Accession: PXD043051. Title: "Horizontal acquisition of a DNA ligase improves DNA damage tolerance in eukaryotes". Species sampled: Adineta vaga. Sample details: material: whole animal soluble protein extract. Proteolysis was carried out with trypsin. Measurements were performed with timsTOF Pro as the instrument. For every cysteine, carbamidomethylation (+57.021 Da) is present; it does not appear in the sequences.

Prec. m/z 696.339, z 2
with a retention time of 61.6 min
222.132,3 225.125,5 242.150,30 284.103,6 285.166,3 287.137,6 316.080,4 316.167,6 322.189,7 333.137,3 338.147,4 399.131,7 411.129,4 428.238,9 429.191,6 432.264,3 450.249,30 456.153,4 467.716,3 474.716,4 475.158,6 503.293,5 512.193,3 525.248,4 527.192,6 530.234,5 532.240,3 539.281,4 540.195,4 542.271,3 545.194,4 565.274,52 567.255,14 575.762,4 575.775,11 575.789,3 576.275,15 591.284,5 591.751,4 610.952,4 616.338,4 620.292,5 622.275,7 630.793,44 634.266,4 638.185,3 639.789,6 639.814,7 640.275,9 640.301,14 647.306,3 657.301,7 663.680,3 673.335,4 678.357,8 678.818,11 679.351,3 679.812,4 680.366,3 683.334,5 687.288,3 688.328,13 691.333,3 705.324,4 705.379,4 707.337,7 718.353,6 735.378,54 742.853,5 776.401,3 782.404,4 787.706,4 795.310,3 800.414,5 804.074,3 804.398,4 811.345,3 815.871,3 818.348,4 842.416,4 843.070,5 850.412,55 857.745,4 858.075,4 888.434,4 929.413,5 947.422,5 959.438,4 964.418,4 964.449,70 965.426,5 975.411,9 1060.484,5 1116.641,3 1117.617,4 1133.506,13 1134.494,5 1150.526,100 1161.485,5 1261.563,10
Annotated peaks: y2 at 322.189 | y3 at 450.249 | y4 at 565.274 | y5 at 678.357 | y6 at 735.378 | y7 at 850.412 | y8 at 964.449 | y9 at 1150.526 | y9 2+ at 575.762 | y10 2+ at 639.789 | b2 at 242.150 | b3 at 428.238 | b4 at 542.271 | b5 at 657.301 | y6-NH3 at 718.353 | y8-NH3 at 947.422 | y9-NH3 at 1133.506 | y9-NH3 2+ at 567.255 | y10-NH3 at 1261.563 | y10-H2O 2+ at 630.793 | b2-NH3 at 225.125 | b4-NH3 at 525.248 | b5-NH3 at 640.275 | int(QWN) at 429.191
Proposed peptide: IQWNDGLDQFR (confident)
Modified residues: none; Elemental formula: C62H90N18O19; Backbone bonds with an ion: 9 of 10; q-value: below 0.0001; Neutral mass: 1390.663 Da